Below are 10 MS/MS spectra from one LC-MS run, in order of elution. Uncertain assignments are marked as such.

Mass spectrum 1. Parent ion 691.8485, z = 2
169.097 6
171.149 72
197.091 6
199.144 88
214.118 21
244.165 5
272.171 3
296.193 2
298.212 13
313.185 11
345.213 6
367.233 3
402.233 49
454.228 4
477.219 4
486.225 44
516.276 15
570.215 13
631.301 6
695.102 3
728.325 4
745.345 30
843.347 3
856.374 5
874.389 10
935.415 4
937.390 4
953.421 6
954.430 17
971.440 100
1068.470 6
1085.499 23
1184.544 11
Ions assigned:
ion	m/z
a2	171.149
b2	199.144
internal VN	214.118
b3	298.212
internal VVN	313.185
y3	345.213
y4	402.233
y9-H2O++	477.219
y9++	486.225
y5	516.276
internal PENN(+0.98)N	570.215
y6	631.301
y7-NH3	728.325
y7	745.345
y8-H2O	856.374
y8	874.389
y9-H2O	953.421
y9	971.440
y11	1184.544
Potential peptides:
#1 VVVNPENN(+0.98)NGPTK, probability 0.55
#2 VVVNPENNN(+0.98)GPTK, probability 0.40
Too few site-determining ions to place the modification firmly.

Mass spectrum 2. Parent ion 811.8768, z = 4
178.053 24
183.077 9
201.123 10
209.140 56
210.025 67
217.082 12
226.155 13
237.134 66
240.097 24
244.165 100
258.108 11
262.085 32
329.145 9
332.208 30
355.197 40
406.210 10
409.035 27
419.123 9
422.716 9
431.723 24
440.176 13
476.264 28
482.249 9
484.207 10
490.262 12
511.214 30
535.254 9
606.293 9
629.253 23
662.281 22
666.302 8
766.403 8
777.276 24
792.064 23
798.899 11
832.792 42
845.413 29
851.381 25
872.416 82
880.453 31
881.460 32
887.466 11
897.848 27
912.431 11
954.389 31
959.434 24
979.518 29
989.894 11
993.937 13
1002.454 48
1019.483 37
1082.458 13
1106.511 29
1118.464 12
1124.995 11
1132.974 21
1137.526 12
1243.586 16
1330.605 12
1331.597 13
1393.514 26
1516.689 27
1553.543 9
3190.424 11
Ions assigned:
ion	m/z
internal VT	201.123
a2	209.140
internal ES	217.082
y2-H2O	226.155
b2	237.134
y2	244.165
internal TC(+57.02)	262.085
b3-H2O	332.208
y3-H2O	355.197
internal C(+57.02)EE	419.123
b8-H2O++	431.723
b9++	490.262
y5	662.281
y14++	851.381
y7	872.416
b8	880.453
b8 iso1	881.460
b9	979.518
y17-NH3++	993.937
y17++	1002.454
y8	1019.483
y18++	1082.458
y9	1106.511
y19++	1132.974
y10	1243.586
y11	1330.605
y11 iso1	1331.597
y12	1516.689
Potential peptides:
#1 HVLKGESEVTC(+57.02)STNGQWSHSFPIC(+57.02)EEPK with an M+1 precursor, probability 0.99

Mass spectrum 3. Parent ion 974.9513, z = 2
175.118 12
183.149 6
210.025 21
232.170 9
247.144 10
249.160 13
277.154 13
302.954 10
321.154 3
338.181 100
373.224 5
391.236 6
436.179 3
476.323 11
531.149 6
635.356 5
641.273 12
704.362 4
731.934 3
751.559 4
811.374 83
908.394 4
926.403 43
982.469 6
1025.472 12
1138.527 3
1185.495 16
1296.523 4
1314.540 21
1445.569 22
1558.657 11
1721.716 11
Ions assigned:
ion	m/z
y1	175.118
internal YL-CO	249.160
internal YL	277.154
y2-NH3	321.154
y2	338.181
b3-H2O	373.224
b3	391.236
y3-NH3	436.179
b5	635.356
y5	641.273
y7	811.374
y8-H2O	908.394
y8	926.403
y9	1025.472
b9	1138.527
y10	1185.495
y11-H2O	1296.523
y11	1314.540
y12	1445.569
y13	1558.657
y14	1721.716
Potential peptides:
#1 KVYLMEC(+57.02)VN(+0.98)GIGMDYR, probability 0.99

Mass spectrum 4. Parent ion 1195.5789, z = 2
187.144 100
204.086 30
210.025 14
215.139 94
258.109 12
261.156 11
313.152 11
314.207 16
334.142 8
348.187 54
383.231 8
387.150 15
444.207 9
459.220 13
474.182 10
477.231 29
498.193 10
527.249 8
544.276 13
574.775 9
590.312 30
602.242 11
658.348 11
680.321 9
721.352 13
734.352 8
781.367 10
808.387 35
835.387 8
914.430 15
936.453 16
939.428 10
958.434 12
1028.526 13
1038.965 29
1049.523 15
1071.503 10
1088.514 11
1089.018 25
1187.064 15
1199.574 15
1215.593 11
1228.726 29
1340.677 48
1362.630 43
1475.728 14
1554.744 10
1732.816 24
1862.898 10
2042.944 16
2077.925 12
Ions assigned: no assignments
Potential peptides: none found

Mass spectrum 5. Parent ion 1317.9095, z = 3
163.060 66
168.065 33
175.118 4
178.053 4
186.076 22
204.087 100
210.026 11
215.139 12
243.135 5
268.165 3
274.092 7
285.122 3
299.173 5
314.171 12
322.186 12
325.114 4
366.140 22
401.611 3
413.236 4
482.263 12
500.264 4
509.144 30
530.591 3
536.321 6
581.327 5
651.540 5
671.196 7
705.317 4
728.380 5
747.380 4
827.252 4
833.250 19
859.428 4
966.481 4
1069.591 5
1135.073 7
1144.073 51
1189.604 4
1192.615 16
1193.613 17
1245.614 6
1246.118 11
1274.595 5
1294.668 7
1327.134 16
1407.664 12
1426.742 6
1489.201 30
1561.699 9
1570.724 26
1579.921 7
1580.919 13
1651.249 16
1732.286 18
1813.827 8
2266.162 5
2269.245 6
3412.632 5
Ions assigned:
ion	m/z
y1	175.118
y2	322.186
y4	536.321
y7	966.481
y24++	1561.699
Potential peptides:
#1 DMEEHGQMWSLYEDWQEGFQEKAKEDWITFR with an M+3 precursor, probability 0.25
#2 DMEEHGQ(+0.98)MWSLYEDWQEGFQEKAKEDWITFR with an M+2 precursor, probability 0.25
The 1 Da shift has two readings: isotope or deamidation.

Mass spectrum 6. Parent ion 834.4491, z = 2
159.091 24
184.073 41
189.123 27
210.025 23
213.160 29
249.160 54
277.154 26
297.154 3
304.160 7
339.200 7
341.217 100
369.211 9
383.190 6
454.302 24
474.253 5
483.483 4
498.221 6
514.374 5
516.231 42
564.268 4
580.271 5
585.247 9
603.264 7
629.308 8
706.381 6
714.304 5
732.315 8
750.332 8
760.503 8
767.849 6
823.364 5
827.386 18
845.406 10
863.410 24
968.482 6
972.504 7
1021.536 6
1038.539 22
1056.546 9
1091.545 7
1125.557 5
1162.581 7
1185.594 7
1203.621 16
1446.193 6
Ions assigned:
ion	m/z
y2	189.123
b2	213.160
internal QLP	339.200
b3	341.217
b4	454.302
internal PTTTD	516.231
internal PTTTDS	603.264
b10-H2O	1038.539
b10	1056.546
b11	1203.621
Potential peptides:
#1 LVQLPTTTDSFLYLG, probability 0.90

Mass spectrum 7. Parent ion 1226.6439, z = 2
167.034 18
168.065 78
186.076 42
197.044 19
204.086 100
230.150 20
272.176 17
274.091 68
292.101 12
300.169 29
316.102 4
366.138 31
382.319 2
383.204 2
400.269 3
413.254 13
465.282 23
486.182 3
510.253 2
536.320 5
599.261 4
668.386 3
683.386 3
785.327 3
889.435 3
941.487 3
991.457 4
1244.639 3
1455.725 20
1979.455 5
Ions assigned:
ion	m/z
a2	272.176
b2	300.169
b3	413.254
y4	465.282
y5	536.320
y6	683.386
y13	1455.725
Potential peptides:
#1 WLILNTQQPDGIFNEFAPVIH, probability 0.90

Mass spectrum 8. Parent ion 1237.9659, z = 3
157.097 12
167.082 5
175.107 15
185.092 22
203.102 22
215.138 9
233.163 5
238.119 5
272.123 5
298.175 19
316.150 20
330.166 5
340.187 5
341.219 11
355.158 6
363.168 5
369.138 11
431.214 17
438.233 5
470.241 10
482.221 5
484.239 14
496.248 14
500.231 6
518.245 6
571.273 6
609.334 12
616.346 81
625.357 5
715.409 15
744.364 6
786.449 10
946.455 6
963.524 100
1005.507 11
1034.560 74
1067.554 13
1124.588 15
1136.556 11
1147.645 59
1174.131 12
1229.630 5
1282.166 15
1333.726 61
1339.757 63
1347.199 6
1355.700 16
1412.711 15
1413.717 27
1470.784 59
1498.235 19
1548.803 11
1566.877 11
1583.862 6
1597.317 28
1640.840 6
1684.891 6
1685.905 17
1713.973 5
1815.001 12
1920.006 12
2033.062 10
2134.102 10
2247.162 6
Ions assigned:
ion	m/z
a2	175.107
b2-H2O	185.092
b2	203.102
internal TL	215.138
b3-H2O	298.175
internal LDS	316.150
internal TLD	330.166
b4	431.214
internal PTGLD	484.239
y4	496.248
b5-H2O	500.231
b5	518.245
y5	609.334
y9	963.524
y10	1034.560
y20++	1124.588
y11	1147.645
y21++	1174.131
y22-H2O++	1229.630
y23++	1282.166
y12	1333.726
y24-NH3++	1347.199
y24++	1355.700
y13	1470.784
y28++	1548.803
y14	1583.862
y29++	1597.317
y30++	1640.840
y15	1684.891
y15 iso1	1685.905
Potential peptides:
#1 TTLDSPTGLDFSEVLTN(+0.98)SFTIHWLAPSAVITGYR with an M+1 precursor, probability 0.80
#2 TTLDSPTGLDFSEVLTNSFTIHWLAPSAVITGYR with an M+2 precursor, probability 0.10
The 1 Da shift has two readings: isotope or deamidation.

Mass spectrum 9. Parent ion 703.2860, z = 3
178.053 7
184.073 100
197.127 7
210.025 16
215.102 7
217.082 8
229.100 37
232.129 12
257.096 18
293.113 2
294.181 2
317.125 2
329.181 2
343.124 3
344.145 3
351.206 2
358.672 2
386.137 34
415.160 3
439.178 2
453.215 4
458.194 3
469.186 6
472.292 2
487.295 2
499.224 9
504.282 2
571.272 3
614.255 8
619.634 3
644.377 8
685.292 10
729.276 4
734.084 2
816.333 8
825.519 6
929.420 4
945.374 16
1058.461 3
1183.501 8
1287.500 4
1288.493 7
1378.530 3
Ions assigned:
ion	m/z
y2-NH3	215.102
a2	229.100
y2	232.129
b2	257.096
internal IDD	344.145
b3	386.137
internal HAME	469.186
b4	499.224
b5	614.255
b6	729.276
b10	1183.501
Potential peptides:
#1 C(+39.99)LEIDDFVHAMESEGC(+57.02)VN, probability 0.40

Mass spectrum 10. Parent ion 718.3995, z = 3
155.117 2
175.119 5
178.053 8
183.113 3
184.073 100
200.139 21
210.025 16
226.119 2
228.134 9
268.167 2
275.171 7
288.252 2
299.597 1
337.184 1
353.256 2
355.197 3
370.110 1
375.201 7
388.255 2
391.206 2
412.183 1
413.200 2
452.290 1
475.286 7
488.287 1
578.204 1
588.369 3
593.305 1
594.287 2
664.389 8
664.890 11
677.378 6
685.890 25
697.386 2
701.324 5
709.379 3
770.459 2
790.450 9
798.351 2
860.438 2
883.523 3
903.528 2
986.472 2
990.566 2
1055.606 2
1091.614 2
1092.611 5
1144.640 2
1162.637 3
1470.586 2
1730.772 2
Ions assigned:
ion	m/z
y1	175.119
y3	375.201
y4	488.287
y13-NH3++	790.450
y8	990.566
b10	1162.637
Potential peptides:
#1 QDGRVPMHKLFLELLEAR with an M+1 precursor, probability 0.60

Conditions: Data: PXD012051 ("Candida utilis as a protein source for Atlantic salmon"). Organism: Salmo salar. Atlantic salmon were fed a fishmeal control diet or diets with soybean meal and/or Candida utilis yeast to study distal intestine responses and plasma proteome changes. Plasma from four fish per diet (fishmeal, soybean meal, soybean meal plus 200 g/kg C. utilis, fishmeal plus 200 g/kg C. utilis) was sampled after 30 days of feeding and analysed by label-free proteomics. Sample conditions: material: blood plasma. Cleavage enzyme: trypsin. Data acquired on Q Exactive.